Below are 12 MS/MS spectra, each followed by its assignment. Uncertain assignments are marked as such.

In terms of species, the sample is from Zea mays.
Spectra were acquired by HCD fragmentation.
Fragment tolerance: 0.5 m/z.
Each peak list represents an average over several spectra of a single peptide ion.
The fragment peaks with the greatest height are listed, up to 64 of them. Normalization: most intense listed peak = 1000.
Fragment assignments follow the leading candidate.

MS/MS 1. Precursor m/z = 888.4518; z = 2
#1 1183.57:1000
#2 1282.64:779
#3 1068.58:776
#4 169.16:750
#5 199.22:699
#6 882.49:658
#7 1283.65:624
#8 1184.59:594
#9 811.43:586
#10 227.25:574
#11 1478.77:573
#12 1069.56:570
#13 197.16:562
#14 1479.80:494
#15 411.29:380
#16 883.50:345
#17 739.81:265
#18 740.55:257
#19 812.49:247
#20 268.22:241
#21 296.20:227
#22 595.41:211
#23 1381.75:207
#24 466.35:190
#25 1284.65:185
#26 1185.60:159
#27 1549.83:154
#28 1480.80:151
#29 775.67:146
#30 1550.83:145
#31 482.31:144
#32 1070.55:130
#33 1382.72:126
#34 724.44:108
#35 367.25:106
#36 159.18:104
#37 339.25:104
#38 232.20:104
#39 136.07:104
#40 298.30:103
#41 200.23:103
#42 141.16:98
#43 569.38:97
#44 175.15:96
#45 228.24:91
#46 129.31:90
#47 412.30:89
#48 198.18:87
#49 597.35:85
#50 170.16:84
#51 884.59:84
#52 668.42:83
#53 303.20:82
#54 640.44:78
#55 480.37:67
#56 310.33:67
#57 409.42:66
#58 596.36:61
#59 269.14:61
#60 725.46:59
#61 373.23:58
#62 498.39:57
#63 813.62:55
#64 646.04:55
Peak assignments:
- 175.15: y1 +R
- 232.20: y2 +G
- 303.20: y3 +A
- 466.35: y4 +Y
- 595.41: y5 +E
- 724.44: y6 +E
- 811.43: y7 +S
- 882.49: y8 +A
- 1068.58: y9 +W
- 1183.57: y10 +D
- 1282.64: y11 +V
- 1381.75: y12 +V
- 1478.77: y13 +P
- 1549.83: y14 +A
- 775.67: y14++
- 227.25: b2 +LI
- 298.30: b3 +A
- 199.22: a2
- 367.25: a4
- 136.07: immonium Y
- 159.18: immonium W
- 596.36: y5 iso1
- 725.46: y6 iso1
- 812.49: y7 iso1
- 883.50: y8 iso1
- 1069.56: y9 iso1
- 1184.59: y10 iso1
- 1283.65: y11 iso1
- 1382.72: y12 iso1
- 1479.80: y13 iso1
- 1550.83: y14 iso1
Peptide matches:
1. LIAPVVDWASEEYAGR (firm, 99%)

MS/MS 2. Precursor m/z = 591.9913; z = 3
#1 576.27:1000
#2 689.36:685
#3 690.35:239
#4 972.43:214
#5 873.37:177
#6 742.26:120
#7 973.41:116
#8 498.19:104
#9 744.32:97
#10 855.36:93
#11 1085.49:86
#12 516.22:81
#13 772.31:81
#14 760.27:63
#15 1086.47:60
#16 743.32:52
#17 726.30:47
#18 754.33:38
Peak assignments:
- 576.27: y6
- 689.36: y7 +L
- 516.22: b5
- 744.32: b7 +LD
- 873.37: b8 +E
- 972.43: b9 +V
- 1085.49: b10 +I
- 498.19: b5-H2O
- 726.30: b7-H2O
- 855.36: b8-H2O
- 690.35: y7 iso1
- 973.41: b9 iso1
- 1086.47: b10 iso1
Peptide matches:
1. LSLSDLDEVILVGGSTR (good, 90%)

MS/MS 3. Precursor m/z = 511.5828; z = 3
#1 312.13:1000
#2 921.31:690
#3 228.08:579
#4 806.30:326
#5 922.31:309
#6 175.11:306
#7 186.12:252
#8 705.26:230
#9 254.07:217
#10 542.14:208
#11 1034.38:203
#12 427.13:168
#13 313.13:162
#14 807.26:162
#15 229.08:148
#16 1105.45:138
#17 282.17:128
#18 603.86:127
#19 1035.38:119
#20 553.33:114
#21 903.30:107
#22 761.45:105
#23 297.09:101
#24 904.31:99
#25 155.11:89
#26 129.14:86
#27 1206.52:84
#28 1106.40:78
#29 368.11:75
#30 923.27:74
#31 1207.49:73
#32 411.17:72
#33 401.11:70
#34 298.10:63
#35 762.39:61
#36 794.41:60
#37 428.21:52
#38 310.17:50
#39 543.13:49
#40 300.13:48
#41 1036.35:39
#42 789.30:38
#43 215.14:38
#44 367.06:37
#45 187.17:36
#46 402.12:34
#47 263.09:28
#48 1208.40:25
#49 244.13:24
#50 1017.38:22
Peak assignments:
- 175.11: y1 +R
- 312.13: y2 +H
- 427.13: y3 +D
- 542.14: y4 +D
- 705.26: y5 +Y
- 806.30: y6 +T
- 921.31: y7 +D
- 1034.38: y8 +I
- 1105.45: y9 +A
- 553.33: y9++
- 1206.52: y10 +T
- 603.86: y10++
- 228.08: b2 +LN
- 428.21: b4 +VT
- 789.30: y6-NH3
- 903.30: y7-H2O
- 1017.38: y8-NH3
- 310.17: b3-NH3
- 411.17: b4-NH3
- 543.13: y4 iso1
- 807.26: y6 iso1
- 922.31: y7 iso1
- 1035.38: y8 iso1
- 1207.49: y10 iso1
Peptide matches:
1. LNVTAIDTYDDHR (firm, 99%)

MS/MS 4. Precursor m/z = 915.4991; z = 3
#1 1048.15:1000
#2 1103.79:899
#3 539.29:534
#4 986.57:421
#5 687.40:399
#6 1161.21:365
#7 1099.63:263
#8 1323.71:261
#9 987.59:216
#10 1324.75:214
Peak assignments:
- 687.40: y7
- 986.57: y10 +ALD
- 1099.63: y11 +L
- 1323.71: y13 +SH
- 1103.79: y21++
- 539.29: b5
- 987.59: y10 iso1
- 1324.75: y13 iso1
Peptide matches:
1. NPTILLPNQSDDISHLALDIGGSLIK (tentative, 60%)
2. none of these (tentative, 40%)

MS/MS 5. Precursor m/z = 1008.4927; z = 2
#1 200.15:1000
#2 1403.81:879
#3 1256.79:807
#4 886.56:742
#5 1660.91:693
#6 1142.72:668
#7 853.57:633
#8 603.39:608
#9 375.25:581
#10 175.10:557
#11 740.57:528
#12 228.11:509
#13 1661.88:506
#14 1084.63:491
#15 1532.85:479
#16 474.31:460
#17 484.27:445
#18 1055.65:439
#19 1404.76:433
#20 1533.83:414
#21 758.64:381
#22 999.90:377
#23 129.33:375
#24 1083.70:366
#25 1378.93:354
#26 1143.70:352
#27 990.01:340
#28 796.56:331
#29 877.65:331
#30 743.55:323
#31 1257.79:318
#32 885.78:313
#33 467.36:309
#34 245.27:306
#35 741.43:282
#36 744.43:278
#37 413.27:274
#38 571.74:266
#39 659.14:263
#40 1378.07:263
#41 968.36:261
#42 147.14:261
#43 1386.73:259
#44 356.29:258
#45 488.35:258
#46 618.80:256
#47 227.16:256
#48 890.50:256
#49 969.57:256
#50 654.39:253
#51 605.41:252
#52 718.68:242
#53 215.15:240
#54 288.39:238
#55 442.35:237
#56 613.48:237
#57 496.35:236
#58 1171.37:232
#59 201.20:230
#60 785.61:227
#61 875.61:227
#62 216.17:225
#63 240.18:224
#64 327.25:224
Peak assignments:
- 175.10: y1 +R
- 288.39: y2 +L
- 375.25: y3 +S
- 474.31: y4 +V
- 603.39: y5 +E
- 740.57: y6 +H
- 853.57: y7 +L
- 968.36: y8 +D
- 1055.65: y9 +S
- 1142.72: y10 +S
- 571.74: y10++
- 1256.79: y11 +N
- 1403.81: y12 +F
- 1532.85: y13 +E
- 1660.91: y15 +GA
- 228.11: b2 +NI
- 356.29: b3 +Q
- 413.27: b4 +G
- 484.27: b5 +A
- 613.48: b6 +E
- 1386.73: y12-NH3
- 467.36: b5-NH3
- 200.15: a2
- 999.90: precursor-H2O++
- 741.43: y6 iso1
- 1143.70: y10 iso1
- 1257.79: y11 iso1
- 1404.76: y12 iso1
- 1533.83: y13 iso1
- 1661.88: y15 iso1
Peptide matches:
1. NIQGAEFNSSDLHEVSLR (firm, 99%)

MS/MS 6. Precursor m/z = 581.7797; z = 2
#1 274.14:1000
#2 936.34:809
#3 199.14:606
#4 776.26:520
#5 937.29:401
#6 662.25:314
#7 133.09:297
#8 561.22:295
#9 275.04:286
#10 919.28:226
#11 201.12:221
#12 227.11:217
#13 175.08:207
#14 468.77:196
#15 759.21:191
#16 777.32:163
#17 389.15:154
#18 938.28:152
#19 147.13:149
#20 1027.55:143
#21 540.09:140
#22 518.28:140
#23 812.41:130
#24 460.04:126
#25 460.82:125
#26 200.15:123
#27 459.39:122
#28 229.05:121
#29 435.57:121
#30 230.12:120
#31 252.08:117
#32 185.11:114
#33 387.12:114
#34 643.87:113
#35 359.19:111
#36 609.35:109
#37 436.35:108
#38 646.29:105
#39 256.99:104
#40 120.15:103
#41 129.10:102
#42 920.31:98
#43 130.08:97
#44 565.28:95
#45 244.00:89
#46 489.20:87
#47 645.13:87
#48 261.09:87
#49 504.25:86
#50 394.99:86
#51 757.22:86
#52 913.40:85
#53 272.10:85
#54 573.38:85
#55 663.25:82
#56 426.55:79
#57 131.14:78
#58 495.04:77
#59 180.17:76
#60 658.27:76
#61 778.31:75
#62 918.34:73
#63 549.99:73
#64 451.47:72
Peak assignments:
- 175.08: y1 +R
- 274.14: y2 +V
- 389.15: y3 +D
- 504.25: y4 +D
- 561.22: y5 +G
- 662.25: y6 +T
- 776.26: y7 +N
- 936.34: y8 +C(cam)
- 468.77: y8++
- 227.11: b2 +LL
- 387.12: b3 +C(cam)
- 918.34: y8-H2O
- 919.28: y8-NH3
- 757.22: b7-NH3
- 199.14: a2
- 359.19: a3
- 663.25: y6 iso1
- 777.32: y7 iso1
- 920.31: y8-NH3 iso1
- 937.29: y8 iso1
Peptide matches:
1. LLC(cam)NTGDDVR (firm, 99%)

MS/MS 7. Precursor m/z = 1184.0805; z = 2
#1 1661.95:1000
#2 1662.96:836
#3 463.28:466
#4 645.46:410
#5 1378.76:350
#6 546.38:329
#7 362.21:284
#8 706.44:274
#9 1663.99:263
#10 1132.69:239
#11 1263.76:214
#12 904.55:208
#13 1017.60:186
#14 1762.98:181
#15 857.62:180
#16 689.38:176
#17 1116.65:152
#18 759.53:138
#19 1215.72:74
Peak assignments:
- 546.38: y5
- 645.46: y6 +V
- 857.62: y8 +VI
- 1132.69: y11 +GAF
- 1263.76: y12 +M
- 1378.76: y13 +D
- 1661.95: y16 +PSV
- 1762.98: y17 +T
- 706.44: b6
- 689.38: b6-NH3
- 1662.96: y16 iso1
Peptide matches:
1. NEPTYTPSVDMGAFVIVVNADK (good, 90%)

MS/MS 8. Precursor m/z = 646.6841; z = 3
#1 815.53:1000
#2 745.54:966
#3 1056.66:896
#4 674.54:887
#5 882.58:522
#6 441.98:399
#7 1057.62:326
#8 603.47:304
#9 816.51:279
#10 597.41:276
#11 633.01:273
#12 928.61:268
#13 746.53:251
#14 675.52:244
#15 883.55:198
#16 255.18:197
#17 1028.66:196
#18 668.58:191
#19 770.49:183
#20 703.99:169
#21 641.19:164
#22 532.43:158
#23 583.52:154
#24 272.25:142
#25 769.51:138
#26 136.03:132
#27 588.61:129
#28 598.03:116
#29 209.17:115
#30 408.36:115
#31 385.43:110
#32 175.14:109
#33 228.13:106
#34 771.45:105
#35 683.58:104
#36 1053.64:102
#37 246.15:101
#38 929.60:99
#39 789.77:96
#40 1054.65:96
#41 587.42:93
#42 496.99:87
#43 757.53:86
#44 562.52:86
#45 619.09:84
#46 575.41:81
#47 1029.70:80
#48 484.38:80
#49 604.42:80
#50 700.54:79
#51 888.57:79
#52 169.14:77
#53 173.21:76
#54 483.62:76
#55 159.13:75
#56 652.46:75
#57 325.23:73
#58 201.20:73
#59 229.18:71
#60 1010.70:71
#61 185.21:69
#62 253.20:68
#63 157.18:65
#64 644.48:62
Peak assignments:
- 175.14: y1 +R
- 272.25: y2 +P
- 385.43: y3 +L
- 532.43: y4 +F
- 603.47: y5 +A
- 674.54: y6 +A
- 745.54: y7 +A
- 441.98: y8++ +H
- 1010.70: y9 +Q
- 562.52: y10++ +L
- 587.42: b5
- 700.54: b6 +L
- 815.53: b7 +D
- 408.36: b7++
- 928.61: b8 +L
- 1056.66: b9 +Q
- 597.41: b10++ +H
- 633.01: b11++ +A
- 668.58: b12++ +A
- 703.99: b13++ +A
- 157.18: y1-H2O
- 253.20: b2-NH3
- 882.58: y8 or b16++
- 604.42: y5 iso1
- 675.52: y6 iso1
- 746.53: y7 iso1
- 816.51: b7 iso1
- 929.60: b8 iso1
- 1057.62: b9 iso1
Peptide matches:
1. LRGEMLDLQHAAAFLPR (firm, 99%)

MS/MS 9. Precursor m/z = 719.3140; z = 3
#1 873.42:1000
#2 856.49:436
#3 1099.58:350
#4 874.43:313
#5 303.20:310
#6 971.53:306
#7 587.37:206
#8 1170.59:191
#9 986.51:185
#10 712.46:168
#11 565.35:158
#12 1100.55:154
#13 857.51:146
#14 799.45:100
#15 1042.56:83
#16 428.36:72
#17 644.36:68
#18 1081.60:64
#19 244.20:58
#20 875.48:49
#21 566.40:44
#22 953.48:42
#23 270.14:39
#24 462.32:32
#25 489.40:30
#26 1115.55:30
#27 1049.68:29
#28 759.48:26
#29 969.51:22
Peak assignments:
- 303.20: y3 +GAR
- 565.35: y5 +FD
- 712.46: y6 +F
- 799.45: y7 +S
- 856.49: y8 +G
- 971.53: y9 +D
- 1042.56: y10 +A
- 1099.58: y11 +G
- 1170.59: y12 +A
- 587.37: b5
- 644.36: b6 +G
- 873.42: b8 +ND
- 986.51: b9 +L
- 953.48: y9-H2O
- 1081.60: y11-H2O
- 969.51: b9-NH3
- 566.40: y5 iso1
- 857.51: y8 iso1
- 874.43: b8 iso1
- 1100.55: y11 iso1
Peptide matches:
1. REDADGNDLAGADGSFFDGAR (firm, 99%)

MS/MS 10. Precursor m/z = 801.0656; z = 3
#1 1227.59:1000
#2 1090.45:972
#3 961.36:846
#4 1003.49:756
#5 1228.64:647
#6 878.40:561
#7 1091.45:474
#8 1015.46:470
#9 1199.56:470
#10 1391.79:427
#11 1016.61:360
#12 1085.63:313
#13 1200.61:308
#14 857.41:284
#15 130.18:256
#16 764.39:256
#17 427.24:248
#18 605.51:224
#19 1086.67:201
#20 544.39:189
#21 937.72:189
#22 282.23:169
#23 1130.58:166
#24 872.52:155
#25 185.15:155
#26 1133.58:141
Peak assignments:
- 878.40: y8
- 1015.46: y9 +H
- 1130.58: y10 +D
- 1227.59: y11 +P
- 1003.49: y17++
- 605.51: y11-H2O++
- 282.23: b3-H2O
- 937.72: y16-H2O++ or y16-NH3++
- 1016.61: y9 iso1
- 1228.64: y11 iso1
Peptide matches:
1. LDAPLDTWVYPDHAYPTTVAR (good, 90%)

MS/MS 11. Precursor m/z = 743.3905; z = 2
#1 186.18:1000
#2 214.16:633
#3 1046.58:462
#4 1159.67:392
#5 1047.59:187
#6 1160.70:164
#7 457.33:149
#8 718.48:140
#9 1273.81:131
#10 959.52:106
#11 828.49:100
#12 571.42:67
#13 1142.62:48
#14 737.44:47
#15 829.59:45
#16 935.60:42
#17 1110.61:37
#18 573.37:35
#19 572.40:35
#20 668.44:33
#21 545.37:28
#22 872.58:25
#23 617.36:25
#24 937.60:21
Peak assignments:
- 457.33: y3 +FYK
- 959.52: y7
- 1046.58: y8 +S
- 1159.67: y9 +I
- 214.16: b2 +NV
- 828.49: y6-NH3
- 1142.62: y9-NH3
- 571.42: y9-H2O++
- 186.18: a2
- 829.59: y6-NH3 iso1
- 1047.59: y8 iso1
- 1160.70: y9 iso1
Peptide matches:
1. NVIISNQPYFYK (good, 90%)

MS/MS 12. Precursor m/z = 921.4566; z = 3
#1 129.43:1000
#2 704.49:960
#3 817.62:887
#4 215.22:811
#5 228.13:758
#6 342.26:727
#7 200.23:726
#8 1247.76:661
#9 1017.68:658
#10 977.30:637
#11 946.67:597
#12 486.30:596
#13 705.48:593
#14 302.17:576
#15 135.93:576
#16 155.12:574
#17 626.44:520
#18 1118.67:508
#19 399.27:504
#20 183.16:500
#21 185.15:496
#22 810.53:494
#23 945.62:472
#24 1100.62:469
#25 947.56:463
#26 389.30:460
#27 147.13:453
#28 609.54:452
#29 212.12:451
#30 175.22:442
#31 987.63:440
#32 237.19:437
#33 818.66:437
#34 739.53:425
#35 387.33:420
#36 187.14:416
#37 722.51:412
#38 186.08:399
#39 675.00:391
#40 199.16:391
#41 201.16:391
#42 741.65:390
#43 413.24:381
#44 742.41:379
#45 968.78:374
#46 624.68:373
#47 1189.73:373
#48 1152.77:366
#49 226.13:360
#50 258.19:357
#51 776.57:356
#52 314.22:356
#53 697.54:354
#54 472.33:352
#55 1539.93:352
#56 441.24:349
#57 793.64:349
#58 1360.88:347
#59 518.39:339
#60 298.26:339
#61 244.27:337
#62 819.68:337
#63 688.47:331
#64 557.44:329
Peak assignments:
- 147.13: y1 +K
- 389.30: y3 +LE
- 518.39: y4 +E
- 704.49: y6 +GE
- 817.62: y7 +L
- 946.67: y8 +E
- 1017.68: y9 +A
- 1118.67: y10 +T
- 977.30: y18++
- 342.26: b3 +NIN
- 413.24: b4 +A
- 626.44: b6 +NV
- 739.53: b7 +I
- 810.53: b8 +A
- 200.23: a2
- 314.22: a3
- 818.66: y7 iso1
- 947.56: y8 iso1
Peptide matches:
1. NINANVIAPGFIASDM(ox)TAELGEELEK (firm, 99%)